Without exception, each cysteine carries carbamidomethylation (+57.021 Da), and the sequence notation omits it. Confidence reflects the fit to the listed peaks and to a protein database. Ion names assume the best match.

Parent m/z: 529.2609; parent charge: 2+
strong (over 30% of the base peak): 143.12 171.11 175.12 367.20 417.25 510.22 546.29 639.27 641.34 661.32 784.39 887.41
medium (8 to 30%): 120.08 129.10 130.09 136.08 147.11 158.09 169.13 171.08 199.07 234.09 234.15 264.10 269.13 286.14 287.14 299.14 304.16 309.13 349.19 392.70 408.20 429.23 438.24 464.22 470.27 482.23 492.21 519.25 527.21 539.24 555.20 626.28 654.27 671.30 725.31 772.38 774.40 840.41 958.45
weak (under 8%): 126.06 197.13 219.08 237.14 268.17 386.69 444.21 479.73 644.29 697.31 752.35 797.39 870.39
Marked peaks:
- 147.11: y1
- 234.15: y2
- 470.27: y4
- 641.34: y6
- 772.38: y7
- 386.69: y7 2+
- 887.41: y8
- 444.21: y8 2+
- 958.45: y9
- 479.73: y9 2+
- 171.11: b2
- 286.14: b3
- 725.31: b7
- 129.10: y1-H2O
- 130.09: y1-NH3
- 870.39: y8-NH3
- 143.12: a2
- 697.31: a7
- 309.13: internal GNH
- 408.20: internal GNHV
Likeliest peptide: VADMGNHVSK (99%)
Mods: none
Molecular formula: C43H72N14O15S
Precursor error: +4.7 ppm
Share of listed intensity explained: 30%
Bonds covered: 8 of 9
Cleavage: one end was not made by the enzyme

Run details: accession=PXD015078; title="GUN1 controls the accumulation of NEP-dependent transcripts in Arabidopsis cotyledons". Sampled organism(s): Arabidopsis thaliana. Recorded for this sample: strain: Col-0; genotype: wild type; material: seedlings (cotyledons); treatment: lincomycin; time: 6 days after sowing; extract: soluble protein fraction. Cleavage enzyme: trypsin. The measurements were made on Q Exactive.